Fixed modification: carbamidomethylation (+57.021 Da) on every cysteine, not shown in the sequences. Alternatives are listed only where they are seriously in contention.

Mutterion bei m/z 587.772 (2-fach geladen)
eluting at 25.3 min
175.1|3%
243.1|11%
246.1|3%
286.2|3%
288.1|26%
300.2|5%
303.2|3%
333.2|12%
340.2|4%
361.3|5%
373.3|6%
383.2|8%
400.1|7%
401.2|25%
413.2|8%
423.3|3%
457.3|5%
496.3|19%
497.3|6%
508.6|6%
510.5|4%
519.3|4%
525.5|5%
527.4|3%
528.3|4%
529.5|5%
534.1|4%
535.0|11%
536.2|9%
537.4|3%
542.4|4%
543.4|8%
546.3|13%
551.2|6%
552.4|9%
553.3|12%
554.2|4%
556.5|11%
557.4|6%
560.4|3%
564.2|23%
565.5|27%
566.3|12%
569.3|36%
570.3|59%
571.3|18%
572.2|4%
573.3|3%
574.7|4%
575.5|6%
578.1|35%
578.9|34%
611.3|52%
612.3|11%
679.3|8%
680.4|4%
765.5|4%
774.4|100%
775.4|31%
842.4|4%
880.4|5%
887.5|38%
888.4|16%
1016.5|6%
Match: TGELYDYSAR (very high, 99%)
Mods: none
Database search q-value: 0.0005
Order not shown by the fragments: T1-G2
Annotation: {"175.1": "y1", "246.1": "y2", "288.1": "b3", "333.2": "y3", "373.3": "a4", "383.2": "b4-H2O", "401.2": "b4", "496.3": "y4", "497.3": "y4 M+1", "536.2": "a5", "546.3": "b5-H2O", "564.2": "b5", "611.3": "y5", "612.3": "y5 M+1", "679.3": "b6", "680.4": "b6 M+1", "774.4": "y6", "775.4": "y6 M+1", "842.4": "b7", "887.5": "y7", "888.4": "y7 M+1", "1016.5": "y8"}

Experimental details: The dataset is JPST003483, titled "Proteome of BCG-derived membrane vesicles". Sample organism: Mycobacterium tuberculosis variant bovis BCG. Sample conditions: strain: BCG; material: membrane vesicles; extract: SDS-PAGE in-gel tryptic digest. The protein sample was treated with trypsin for digestion. Data were collected on LTQ Orbitrap Velos Pro. MS2 resolution: low (0.5 m/z tolerance).